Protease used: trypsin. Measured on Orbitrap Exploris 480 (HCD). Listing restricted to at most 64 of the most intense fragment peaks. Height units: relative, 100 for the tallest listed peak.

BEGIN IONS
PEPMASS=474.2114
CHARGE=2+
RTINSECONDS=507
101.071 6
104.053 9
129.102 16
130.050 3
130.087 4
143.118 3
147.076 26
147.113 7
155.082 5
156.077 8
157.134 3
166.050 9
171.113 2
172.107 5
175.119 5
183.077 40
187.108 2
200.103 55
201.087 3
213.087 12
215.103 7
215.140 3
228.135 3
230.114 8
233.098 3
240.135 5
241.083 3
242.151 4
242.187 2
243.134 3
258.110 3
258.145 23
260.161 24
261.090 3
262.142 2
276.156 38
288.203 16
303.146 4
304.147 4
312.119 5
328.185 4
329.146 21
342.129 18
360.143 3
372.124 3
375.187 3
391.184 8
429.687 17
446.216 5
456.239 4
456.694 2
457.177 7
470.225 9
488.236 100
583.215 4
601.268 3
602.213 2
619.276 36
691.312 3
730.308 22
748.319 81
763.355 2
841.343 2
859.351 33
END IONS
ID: AQEMPDEK
Posterior probability: 99%
PTMs: none
Chemical formula: C38H62N10O16S
Theoretical neutral mass: 946.4066 Da
Cleavages seen: 6 of 7
Measured neutral mass: 946.408 Da
Order not shown by the fragments: A1-Q2
Fragment assignments:
- imm. Q, 101.071
- imm. M, 104.053
- y1-H2O, 129.102
- y1-NH3, 130.087
- y1, 147.113
- a2, 172.107
- b2-NH3, 183.077
- b2, 200.103
- PD internal, 213.087
- QE-CO internal, 230.114
- EM-CO internal, 233.098
- QE internal, 258.110
- y2-H2O, 258.145
- EM internal, 261.090
- y2, 276.156
- b3-NH3, 312.119
- b3, 329.146
- PDE internal, 342.129
- y3, 391.184
- y7-H2O++, 429.687
- y4-H2O, 470.225
- y4, 488.236
- y5-H2O, 601.268
- y5, 619.276
- y6-H2O, 730.308
- y6, 748.319
- y7-NH3, 859.351